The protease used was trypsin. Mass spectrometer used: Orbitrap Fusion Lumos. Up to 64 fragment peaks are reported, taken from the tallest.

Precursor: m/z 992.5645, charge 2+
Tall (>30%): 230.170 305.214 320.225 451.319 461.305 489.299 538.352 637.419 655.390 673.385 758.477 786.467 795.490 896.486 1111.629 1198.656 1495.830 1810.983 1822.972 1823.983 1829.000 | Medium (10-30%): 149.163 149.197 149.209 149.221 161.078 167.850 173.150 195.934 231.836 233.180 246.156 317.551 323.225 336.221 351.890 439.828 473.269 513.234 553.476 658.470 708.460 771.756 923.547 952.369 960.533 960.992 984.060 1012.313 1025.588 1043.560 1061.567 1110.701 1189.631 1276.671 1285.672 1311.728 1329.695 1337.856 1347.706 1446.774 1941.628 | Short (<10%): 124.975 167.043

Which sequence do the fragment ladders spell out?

The precursor has m/z 992.5645 and charge 2+, which gives a neutral mass of 1983.114 Da.

y-ion series, C-terminus onward, starting at 19.018 (water plus a proton):
y1 451.319: +432.301 = K(+304.21)
y2 538.352: +87.033 = S
y3 637.419: +99.067 = V
y4 708.460: +71.041 = A
y5 795.490: +87.030 = S
y6 923.547: +128.057 = Q
y8 1111.629: +188.082 = a gap, perhaps S + T
y9 1198.656: +87.027 = S
y ion 1495.830: +297.174 = an unassigned stretch
The whole peptide (MH+) lies 488.29 above the last y ion, matching a gap, perhaps P + S, after taking off the terminal +304.21

b ladder as read from the N-terminus, with a proton (1.007) as the base:
b2 489.299: +488.292 = a gap, perhaps P + S, after taking off the terminal +304.21
b4 673.385: +184.086 = a gap, perhaps P + S
b5 786.467: +113.082 = L/I
b7 960.533: +174.066 = a gap, perhaps A + C, or S + S
b9 1189.631: +229.098 = a gap, perhaps Q + T
b10 1276.671: +87.040 = S
b11 1347.706: +71.035 = A
b12 1446.774: +99.068 = V
Delta mass, final b ion to full peptide (MH+ minus water): 519.34 = a gap, perhaps K(+304.21) + S

b 960.533 plus y 1111.629 differs from the neutral mass plus two protons by 87.03 = S
b 960.533 plus y 923.547 differs from the neutral mass plus two protons by 101.05 = T

Combined: [gap 488.292][gap 184.086]LSSTQSAVSK[+304.2071]. These steps give only the mass of each gap. Read L as L or I.

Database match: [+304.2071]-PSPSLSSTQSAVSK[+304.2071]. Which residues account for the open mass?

488.292 Da is [+304.2071]-PS, whose residues add up to 488.292.
184.086 Da is PS, whose residues add up to 184.085.
Peptide mass: 1983.113 Da (calculated).

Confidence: 99%
Peak labels: 451.319 is y1 | 538.352 is y2 | 637.419 is y3 | 708.460 is y4 | 795.490 is y5 | 923.547 is y6 | 1111.629 is y8 | 1198.656 is y9 | 1495.830 is y12 | 489.299 is b2 | 673.385 is b4 | 786.467 is b5 | 960.533 is b7 | 1189.631 is b9 | 1276.671 is b10 | 1347.706 is b11 | 1446.774 is b12 | 1043.560 is b8-H2O | 1329.695 is b11-H2O | 461.305 is a2 | 758.477 is a5 | 305.214 is intact tag